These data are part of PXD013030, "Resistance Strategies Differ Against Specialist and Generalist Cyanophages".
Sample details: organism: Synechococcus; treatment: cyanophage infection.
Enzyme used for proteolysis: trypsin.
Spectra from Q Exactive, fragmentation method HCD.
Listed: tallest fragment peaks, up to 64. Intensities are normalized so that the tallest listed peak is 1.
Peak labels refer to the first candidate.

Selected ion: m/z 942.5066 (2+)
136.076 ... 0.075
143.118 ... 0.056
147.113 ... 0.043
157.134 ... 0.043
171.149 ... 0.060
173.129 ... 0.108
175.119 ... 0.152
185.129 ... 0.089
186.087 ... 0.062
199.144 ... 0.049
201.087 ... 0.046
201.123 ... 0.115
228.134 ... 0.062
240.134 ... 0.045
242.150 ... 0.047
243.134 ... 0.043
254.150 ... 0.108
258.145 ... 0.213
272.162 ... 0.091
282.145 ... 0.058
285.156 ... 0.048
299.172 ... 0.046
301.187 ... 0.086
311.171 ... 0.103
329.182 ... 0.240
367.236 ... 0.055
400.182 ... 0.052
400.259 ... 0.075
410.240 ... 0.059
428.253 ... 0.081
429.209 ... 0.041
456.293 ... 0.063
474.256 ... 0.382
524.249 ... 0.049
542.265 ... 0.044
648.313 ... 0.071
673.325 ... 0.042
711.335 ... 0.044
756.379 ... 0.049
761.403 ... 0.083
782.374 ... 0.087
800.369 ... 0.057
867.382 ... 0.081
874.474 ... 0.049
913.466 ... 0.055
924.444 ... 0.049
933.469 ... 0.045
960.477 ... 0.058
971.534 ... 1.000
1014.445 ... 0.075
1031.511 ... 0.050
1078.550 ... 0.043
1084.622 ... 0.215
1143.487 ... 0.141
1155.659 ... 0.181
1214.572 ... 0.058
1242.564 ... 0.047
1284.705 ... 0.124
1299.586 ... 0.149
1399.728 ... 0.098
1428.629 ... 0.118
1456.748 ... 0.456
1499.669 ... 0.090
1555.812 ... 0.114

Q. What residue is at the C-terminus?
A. Arginine, i.e. R.

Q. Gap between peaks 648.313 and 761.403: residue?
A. The gap equals 113.090 and corresponds to leucine or isoleucine (L/I), which has a residue mass of 113.084.

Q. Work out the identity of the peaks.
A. int. AL-CO 157.13; a2 173.13; y1 175.12; int. AL 185.13; int. EA 201.09; b2 201.12; int. GAV 228.13; b3-H2O 240.13; int. LGA 242.15; b3 258.15; int. GAVG 285.16; a4 301.19; b4-H2O 311.17; b4 329.18; a5 400.26; b5-H2O 410.24; b5 428.25; y5 648.31; b8-H2O 711.34; y6 761.40; b9-H2O 782.37; b9 800.37; y7 874.47; b10 913.47; y8 971.53; y9 1084.62; y10 1155.66; y11 1284.71; y12 1399.73; y13 1456.75; y14 1555.81

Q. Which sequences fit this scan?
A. SLGAVGDEALPILC[Carbamidomethyl]EALR
Conf.: good